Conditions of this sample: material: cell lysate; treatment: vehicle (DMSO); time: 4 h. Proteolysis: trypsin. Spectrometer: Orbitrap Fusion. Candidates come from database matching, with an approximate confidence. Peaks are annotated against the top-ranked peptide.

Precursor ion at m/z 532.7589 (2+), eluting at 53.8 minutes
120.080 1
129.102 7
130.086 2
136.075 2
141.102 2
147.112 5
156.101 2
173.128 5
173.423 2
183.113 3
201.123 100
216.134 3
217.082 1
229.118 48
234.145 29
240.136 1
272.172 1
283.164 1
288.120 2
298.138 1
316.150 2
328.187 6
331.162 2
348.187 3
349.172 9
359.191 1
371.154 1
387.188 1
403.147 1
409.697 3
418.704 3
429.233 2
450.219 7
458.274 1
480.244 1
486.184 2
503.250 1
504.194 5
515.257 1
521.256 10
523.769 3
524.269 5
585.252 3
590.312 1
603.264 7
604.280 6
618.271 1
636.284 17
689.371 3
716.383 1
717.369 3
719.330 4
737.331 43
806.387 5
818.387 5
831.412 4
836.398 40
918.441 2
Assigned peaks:
a2	201.123
b2	229.118
y7	737.331
y8	836.398
y2	234.145
y6	636.284
y5	521.256
y3	349.172
y4	450.219
y1-H2O	129.102
b3	328.187
y1	147.112
y8-H2O	818.387
y8++	418.704
y2-H2O	216.134
y8-H2O++	409.697
internal TDA	288.120
y1-NH3	130.086
y3-H2O	331.162
b4	429.233
internal VTD	316.150
internal TD	217.082
internal VTDA	387.188
y5-H2O	503.250
y6-H2O	618.271
internal VTD-H2O	298.138
internal DATN(+0.98)	403.147
Likeliest peptide: DIVTDATN(+0.98)SK (confidence 98%)
Modifications: deamidation on N8
Chemical formula: C43H73N11O20
Bonds covered: 8 of 9
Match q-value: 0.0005
Organism: Enterocloster citroniae